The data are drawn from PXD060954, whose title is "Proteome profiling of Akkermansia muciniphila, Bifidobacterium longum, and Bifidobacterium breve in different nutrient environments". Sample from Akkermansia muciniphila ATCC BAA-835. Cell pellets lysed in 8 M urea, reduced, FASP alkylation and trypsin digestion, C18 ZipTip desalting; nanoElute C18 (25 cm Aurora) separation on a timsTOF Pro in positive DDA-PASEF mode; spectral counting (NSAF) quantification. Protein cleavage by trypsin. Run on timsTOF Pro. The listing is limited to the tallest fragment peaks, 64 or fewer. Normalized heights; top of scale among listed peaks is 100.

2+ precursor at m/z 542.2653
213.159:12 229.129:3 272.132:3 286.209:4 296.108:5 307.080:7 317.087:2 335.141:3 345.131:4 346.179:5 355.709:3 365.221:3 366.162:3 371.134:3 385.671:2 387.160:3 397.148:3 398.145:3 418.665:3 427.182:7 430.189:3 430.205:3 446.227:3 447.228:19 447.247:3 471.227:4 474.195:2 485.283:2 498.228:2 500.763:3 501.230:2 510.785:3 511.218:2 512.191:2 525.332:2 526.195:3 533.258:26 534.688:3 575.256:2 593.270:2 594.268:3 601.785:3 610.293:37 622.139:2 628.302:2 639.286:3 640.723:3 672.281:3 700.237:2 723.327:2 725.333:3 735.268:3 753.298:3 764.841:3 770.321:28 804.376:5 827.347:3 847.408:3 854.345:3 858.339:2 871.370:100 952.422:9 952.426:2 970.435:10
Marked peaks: 346.179: y3 +GNR, 447.228: y4 +T, 610.293: y5 +Y, 770.321: y6 +C[Carbamidomethyl], 871.370: y7 +T, 970.435: y8 +V, 213.159: b2 +LV, 272.132: y2-NH3, 430.205: y4-NH3, 593.270: y5-NH3, 753.298: y6-NH3, 854.345: y7-NH3, 427.182: y7-H2O^2, 952.426: y8-H2O, 286.209: a3, 533.258: p-H2O^2, 526.195: internal TC[Carbamidomethyl]YT
Matches: {"LVTC[Carbamidomethyl]YTGNR": "99%"}
Calculated monoisotopic mass: 1082.5179 Da
Matched intensity: 65%
Taxon: Akkermansia muciniphila
Neutral mass: 1082.516 Da
Order not fixed by the main ion series: G7-R9